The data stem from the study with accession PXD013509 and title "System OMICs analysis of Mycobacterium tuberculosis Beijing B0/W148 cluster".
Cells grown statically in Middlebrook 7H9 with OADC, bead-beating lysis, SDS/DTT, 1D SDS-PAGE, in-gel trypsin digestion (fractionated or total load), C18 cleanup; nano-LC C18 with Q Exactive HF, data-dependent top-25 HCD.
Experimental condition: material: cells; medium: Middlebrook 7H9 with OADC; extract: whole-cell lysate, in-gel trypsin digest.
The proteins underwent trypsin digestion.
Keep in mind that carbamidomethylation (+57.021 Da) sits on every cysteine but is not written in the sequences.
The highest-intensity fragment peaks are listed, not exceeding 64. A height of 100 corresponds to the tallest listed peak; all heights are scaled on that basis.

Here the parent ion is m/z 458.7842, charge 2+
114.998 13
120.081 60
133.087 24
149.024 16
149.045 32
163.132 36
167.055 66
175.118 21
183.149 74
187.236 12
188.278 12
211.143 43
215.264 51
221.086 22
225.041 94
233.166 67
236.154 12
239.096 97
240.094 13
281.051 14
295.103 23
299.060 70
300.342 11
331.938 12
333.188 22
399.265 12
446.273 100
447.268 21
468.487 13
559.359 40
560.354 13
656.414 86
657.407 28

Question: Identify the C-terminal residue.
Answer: Arginine (R)

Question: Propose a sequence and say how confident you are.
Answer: IFPIITGR 99%

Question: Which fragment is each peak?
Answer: imm F (120.081), y1 (175.118), a2 (233.166), y3 (333.188), y4 (446.273), y5 (559.359), y6 (656.414)